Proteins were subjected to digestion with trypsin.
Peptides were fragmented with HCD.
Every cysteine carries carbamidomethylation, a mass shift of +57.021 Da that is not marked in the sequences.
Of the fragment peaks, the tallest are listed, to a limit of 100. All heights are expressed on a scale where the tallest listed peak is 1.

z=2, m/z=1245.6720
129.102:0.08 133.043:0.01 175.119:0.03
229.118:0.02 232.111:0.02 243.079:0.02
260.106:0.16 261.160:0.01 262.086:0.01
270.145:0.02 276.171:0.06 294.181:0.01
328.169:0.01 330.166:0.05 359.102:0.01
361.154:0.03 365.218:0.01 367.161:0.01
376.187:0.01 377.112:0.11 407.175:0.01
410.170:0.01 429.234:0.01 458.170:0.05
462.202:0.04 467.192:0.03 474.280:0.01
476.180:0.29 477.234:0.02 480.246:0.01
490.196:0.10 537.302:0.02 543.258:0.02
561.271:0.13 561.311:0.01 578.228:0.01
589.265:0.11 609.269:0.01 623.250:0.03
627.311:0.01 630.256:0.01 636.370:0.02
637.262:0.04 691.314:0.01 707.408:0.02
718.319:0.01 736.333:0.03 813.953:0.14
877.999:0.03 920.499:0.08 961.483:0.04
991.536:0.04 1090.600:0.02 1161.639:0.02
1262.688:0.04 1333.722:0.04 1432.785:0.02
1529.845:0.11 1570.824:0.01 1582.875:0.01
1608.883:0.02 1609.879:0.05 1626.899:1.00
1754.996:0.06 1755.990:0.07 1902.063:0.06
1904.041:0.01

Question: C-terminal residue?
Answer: R, arginine.

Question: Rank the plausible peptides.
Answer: VCTDIFKPPVATAVAPYVSWIR, good, 90%

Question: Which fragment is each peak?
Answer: {"133.043": "immonium C(cam)", "175.119": "y1", "229.118": "int. DI", "232.111": "a2", "260.106": "b2", "261.160": "int. IF", "262.086": "int. CT", "276.171": "int. FK", "294.181": "int. PPV", "330.166": "int. TDI", "359.102": "int. CTD-H2O", "361.154": "b3", "365.218": "int. PPVA", "376.187": "int. DIF", "377.112": "int. CTD", "458.170": "b4-H2O", "474.280": "y3", "476.180": "b4", "477.234": "int. TDIF", "490.196": "int. CTDI", "537.302": "int. PPVATA", "561.271": "a5", "561.311": "y4", "589.265": "b5", "718.319": "b6-H2O", "736.333": "b6", "813.953": "y15++", "877.999": "y16++", "920.499": "y7", "961.483": "b8", "991.536": "y8", "1090.600": "y9", "1161.639": "y10", "1262.688": "y11", "1333.722": "y12", "1432.785": "y13", "1529.845": "y14", "1570.824": "b15", "1608.883": "y15-H2O", "1609.879": "y15-NH3", "1626.899": "y15", "1754.996": "y16", "1755.990": "y16 iso1", "1902.063": "y17"}

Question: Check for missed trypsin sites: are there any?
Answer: Zero.